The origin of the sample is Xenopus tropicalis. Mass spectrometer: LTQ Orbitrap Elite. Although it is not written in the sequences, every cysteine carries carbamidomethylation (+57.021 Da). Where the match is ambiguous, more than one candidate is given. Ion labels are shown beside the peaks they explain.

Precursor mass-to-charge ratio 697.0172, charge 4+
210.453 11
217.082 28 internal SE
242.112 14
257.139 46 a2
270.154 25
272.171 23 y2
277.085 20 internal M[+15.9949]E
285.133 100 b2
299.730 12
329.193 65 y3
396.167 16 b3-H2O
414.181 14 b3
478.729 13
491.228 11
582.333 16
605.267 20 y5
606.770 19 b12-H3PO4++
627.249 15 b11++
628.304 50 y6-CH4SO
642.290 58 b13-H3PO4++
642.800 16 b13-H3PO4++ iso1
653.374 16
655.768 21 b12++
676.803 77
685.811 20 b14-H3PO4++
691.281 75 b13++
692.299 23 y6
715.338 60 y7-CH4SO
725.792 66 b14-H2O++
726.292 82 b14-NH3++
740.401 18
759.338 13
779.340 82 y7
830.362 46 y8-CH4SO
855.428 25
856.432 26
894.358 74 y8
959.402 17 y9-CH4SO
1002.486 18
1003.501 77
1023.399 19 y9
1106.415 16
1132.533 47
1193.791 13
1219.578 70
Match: HFES[+79.9663]TGRASAEGASM[+15.9949]M[+15.9949]EDSSEM[+15.9949]GPR
Chance of being right: 0.45
Next best: HFESTGRAS[+79.9663]AEGASM[+15.9949]M[+15.9949]EDSSEM[+15.9949]GPR, 0.35; HFEST[+79.9663]GRASAEGASM[+15.9949]M[+15.9949]EDSSEM[+15.9949]GPR, 0.15
Localization is not certain.
Observed mass: 2784.040 Da